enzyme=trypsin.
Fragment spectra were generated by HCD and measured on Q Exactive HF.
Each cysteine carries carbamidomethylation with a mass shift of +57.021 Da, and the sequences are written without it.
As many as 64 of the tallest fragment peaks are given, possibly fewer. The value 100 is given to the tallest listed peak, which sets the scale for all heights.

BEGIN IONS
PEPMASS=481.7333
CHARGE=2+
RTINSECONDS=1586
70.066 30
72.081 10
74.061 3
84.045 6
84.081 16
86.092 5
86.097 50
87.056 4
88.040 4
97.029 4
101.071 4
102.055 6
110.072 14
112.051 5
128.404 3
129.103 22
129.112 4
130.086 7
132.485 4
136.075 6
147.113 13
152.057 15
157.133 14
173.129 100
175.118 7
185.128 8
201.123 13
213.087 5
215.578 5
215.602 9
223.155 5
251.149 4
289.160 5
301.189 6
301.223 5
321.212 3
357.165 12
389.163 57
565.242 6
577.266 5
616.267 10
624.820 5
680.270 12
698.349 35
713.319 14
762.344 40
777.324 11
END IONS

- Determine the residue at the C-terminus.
  Lysine, written K.

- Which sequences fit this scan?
  SIGQEM(+15.99)GPK
Assignment confidence: 0.95
Next best: none close

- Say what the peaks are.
  y1: 147.113
y3: 301.189
y5: 577.266
y7: 762.344
b2: 201.123
y1-H2O: 129.103
y1-NH3: 130.086
y7-CH4SO: 698.349
a2: 173.129
Imm-P: 70.066
Imm-E-H2O: 84.045
Imm-K-NH3: 84.081
Imm-L/I: 86.097
Imm-Q: 101.071
Imm-E: 102.055

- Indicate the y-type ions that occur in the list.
  y1, y3, y5 and y7.